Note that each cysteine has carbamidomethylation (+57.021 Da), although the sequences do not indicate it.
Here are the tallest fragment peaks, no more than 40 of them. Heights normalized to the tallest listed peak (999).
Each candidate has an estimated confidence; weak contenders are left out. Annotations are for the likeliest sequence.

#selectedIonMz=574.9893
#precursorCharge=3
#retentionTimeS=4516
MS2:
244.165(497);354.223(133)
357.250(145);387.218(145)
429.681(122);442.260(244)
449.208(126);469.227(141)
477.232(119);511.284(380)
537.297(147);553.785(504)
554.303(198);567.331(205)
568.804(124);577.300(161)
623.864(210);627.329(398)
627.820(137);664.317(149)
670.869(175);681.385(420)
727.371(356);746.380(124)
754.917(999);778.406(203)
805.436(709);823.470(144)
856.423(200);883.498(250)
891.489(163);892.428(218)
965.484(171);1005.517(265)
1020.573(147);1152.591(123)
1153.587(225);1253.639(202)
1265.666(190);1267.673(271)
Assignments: 244.17 [y_2 +PK] | 357.25 [y_3 +I] | 883.50 [y_7] | 442.26 [y_7^2] | 1020.57 [y_8 +H] | 567.33 [y_9^2 +L] | 623.86 [y_10^2 +I] | 681.39 [y_11^2 +D] | 754.92 [y_12^2 +F] | 805.44 [y_13^2 +T] | 537.30 [y_13^3] | 477.23 [b_4]
Peptide candidates:
* ITFDILHE[+14.0157]HVFIPK (0.55)
* something else (0.45)

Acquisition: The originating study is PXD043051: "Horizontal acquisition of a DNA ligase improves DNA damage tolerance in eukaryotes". This sample is of Adineta vaga origin. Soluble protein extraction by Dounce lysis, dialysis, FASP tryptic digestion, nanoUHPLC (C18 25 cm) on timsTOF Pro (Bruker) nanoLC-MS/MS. Sample conditions: material: whole animal soluble protein extract. The sample was digested using trypsin. Run on timsTOF Pro.